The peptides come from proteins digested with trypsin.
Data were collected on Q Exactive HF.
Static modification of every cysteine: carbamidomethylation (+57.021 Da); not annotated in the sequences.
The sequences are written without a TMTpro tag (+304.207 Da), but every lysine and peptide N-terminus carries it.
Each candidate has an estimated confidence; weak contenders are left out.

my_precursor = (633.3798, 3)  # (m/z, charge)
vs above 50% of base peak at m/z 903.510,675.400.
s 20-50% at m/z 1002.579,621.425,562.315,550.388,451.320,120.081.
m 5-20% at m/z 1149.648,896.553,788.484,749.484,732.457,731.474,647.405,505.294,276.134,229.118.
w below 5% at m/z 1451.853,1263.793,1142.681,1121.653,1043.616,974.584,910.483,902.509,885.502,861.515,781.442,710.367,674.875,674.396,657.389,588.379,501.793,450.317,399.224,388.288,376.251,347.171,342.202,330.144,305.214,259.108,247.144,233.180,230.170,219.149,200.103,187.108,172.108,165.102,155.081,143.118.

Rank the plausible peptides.
  AEGLLDVFQAVK: 99%

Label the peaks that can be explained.
* 903.510 = b6
* 675.400 = b4
* 451.320 = y1
* 550.388 = y2
* 120.081 = immonium F
* 621.425 = y3
* 1002.579 = b7
* 562.315 = b3
* 788.484 = b5
* 749.484 = y4
* 276.134 = internal FQ
* 732.457 = y4-NH3
* 229.118 = internal LD
* 1149.648 = b8
* 505.294 = b2
* 896.553 = y5
* 647.405 = a4
* 731.474 = y4-H2O
* 376.251 = b1
* 305.214 = intact tag
* 974.584 = a7
* 347.171 = internal FQA
* 657.389 = b4-H2O
* 200.103 = internal QA
* 219.149 = internal VF-CO
* 399.224 = internal GLLD
* 172.108 = internal QA-CO
* 885.502 = b6-H2O
* 1121.653 = a8
* 342.202 = internal LLD
* 247.144 = internal VF